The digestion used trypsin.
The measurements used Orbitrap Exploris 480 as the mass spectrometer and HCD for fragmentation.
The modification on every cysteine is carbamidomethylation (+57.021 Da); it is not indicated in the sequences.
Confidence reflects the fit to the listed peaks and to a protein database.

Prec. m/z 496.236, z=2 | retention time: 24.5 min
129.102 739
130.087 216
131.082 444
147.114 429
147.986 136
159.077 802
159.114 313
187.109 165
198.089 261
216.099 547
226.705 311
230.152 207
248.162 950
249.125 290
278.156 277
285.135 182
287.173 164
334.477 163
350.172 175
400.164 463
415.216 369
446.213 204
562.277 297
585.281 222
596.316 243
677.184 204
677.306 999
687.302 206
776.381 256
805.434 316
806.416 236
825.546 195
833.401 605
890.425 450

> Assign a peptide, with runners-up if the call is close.
TGGVDFHMK (firm, 99%)

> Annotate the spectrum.
147.114 y1, 278.156 y2, 415.216 y3, 677.306 y5, 776.381 y6, 833.401 y7, 890.425 y8, 159.077 b2, 216.099 b3, 129.102 y1-H2O, 130.087 y1-NH3, 198.089 b3-H2O, 131.082 a2, 285.135 int FH, 400.164 int DFH

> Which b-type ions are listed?
b2 and b3.

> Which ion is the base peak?
Ion y5 is the peak at m/z 677.306: the last 5 residues (DFHMK), charge 1+.